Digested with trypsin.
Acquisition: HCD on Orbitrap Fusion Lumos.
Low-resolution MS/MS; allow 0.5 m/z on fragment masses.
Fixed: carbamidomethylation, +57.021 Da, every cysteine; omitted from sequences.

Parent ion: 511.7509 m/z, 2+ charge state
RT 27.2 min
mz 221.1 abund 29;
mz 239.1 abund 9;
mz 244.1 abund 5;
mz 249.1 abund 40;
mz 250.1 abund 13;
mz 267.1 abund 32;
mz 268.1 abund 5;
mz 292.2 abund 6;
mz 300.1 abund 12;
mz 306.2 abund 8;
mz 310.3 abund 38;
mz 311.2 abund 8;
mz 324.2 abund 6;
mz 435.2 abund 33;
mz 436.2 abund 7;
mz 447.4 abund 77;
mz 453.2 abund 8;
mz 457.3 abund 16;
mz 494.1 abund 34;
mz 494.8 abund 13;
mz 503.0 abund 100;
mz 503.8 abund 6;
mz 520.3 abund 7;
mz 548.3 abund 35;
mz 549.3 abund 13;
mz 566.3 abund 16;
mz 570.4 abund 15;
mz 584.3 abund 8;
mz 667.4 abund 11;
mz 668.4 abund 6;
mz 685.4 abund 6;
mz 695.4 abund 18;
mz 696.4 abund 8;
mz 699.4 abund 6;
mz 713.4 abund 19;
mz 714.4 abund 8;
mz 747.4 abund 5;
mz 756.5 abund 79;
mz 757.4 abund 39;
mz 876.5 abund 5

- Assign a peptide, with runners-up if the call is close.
  EHGELFYK
Confidence in the match: firm

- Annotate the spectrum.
  310.3 y2; 457.3 y3; 570.4 y4; 699.4 y5; 756.5 y6; 447.4 y7 2+; 267.1 b2; 324.2 b3; 453.2 b4; 566.3 b5; 713.4 b6; 292.2 y2-H2O; 249.1 b2-H2O; 306.2 b3-H2O; 435.2 b4-H2O; 548.3 b5-H2O; 695.4 b6-H2O; 239.1 a2; 685.4 a6; 503.0 prec-H2O 2+; 549.3 b5-H2O isotope; 714.4 b6 isotope; 757.4 y6 isotope

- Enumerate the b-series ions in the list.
  b2, b3, b4, b5 and b6.

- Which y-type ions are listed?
  y2, y3, y4, y5, y6 and y7.

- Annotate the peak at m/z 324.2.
  m/z 324.2 is due to b3, that is, the first 3 residues (EHG), charge 1+.